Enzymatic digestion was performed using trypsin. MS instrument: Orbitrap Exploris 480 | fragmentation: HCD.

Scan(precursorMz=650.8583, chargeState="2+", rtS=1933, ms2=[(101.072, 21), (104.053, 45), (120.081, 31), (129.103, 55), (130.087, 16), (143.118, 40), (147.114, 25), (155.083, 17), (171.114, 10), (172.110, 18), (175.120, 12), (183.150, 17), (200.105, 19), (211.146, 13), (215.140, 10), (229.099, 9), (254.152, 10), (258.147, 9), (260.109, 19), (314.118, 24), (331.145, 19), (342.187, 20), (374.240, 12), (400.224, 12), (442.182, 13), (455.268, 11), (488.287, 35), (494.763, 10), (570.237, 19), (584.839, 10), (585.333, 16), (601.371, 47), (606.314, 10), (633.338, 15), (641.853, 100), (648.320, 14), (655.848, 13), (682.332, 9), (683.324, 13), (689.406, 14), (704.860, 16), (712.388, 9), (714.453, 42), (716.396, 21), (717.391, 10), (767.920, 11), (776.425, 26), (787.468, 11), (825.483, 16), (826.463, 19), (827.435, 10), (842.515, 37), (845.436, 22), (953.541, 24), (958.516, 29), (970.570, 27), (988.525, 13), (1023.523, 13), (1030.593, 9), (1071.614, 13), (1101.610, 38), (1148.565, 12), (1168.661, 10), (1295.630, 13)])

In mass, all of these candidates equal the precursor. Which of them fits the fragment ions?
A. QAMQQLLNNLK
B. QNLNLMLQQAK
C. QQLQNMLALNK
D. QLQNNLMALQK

Result: A, QAMQQLLNNLK. Matched b and y ions per candidate: 10 for A, 2 for B, 3 for C and 1 for D.

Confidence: high, 99%
Labelled peaks:
ion	m/z
y1+	147.11
y3+	374.24
y4+	488.29
y5+	601.37
y6+	714.45
y7+	842.52
y8+	970.57
y9+	1101.61
b2+	200.11
b3+	331.15
y1-H2O+	129.10
y1-NH3+	130.09
y7-NH3+	825.48
y8-NH3+	953.54
b3-NH3+	314.12
b4-NH3+	442.18
b5-NH3+	570.24
b6-H2O+	682.33
b6-NH3+	683.32
b9-H2O+	1023.52
a1+	101.07
a2+	172.11
parent-H2O++	641.85
int. MQ	260.11
immonium M	104.05